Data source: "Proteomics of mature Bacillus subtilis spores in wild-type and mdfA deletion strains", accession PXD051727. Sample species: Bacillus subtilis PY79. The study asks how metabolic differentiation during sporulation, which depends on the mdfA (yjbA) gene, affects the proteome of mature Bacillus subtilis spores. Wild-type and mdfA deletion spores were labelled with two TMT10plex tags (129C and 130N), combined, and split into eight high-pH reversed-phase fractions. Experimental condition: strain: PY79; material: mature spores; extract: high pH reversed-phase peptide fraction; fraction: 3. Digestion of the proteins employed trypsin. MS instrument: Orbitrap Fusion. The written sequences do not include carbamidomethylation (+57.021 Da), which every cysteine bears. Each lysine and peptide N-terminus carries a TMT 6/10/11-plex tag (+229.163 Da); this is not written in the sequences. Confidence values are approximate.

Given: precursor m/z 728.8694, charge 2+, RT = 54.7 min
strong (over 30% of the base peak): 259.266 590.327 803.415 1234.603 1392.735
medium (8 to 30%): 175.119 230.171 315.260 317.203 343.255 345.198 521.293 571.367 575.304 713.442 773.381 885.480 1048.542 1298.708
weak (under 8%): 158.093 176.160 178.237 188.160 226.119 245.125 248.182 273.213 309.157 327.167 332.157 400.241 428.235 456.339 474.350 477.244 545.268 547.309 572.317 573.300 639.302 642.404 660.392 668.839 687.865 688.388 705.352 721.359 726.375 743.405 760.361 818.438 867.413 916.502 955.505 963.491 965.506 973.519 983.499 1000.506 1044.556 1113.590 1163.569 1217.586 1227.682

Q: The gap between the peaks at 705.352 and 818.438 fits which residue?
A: A gap of 113.086 fits leucine or isoleucine (L/I), residue mass 113.084.

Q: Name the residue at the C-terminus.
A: R, that is, arginine.

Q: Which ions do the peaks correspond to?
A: 158.093 = y1-NH3 | 175.119 = y1 | 230.171 = cleaved tag | 245.125 = y2-NH3 | 317.203 = a1 | 332.157 = y3-NH3 | 345.198 = b1 | 428.235 = b2-CH4SO | 477.244 = y5 | 572.317 = y6-H2O | 573.300 = y6-NH3 | 575.304 = b3-CH4SO | 590.327 = y6 | 639.302 = b3 | 688.388 = b4-CH4SO | 705.352 = y7 | 803.415 = b5-CH4SO | 818.438 = y8 | 867.413 = b5 | 916.502 = b6-CH4SO | 965.506 = y9 | 973.519 = b7-CH4SO | 1044.556 = b8-CH4SO | 1048.542 = y10-CH4SO

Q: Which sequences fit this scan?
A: DM(ox)FIDIGASSR
Certainty: very strong
Likely interfering peptide: ILDAAPQTLER, 2+, precursor 728.42. Ions: 456.339 = b2 | 571.367 = b3 | 642.404 = b4 | 713.442 = b5 | 743.405 = y6 | 885.480 = y8 | 1000.506 = y9 | 1113.590 = y10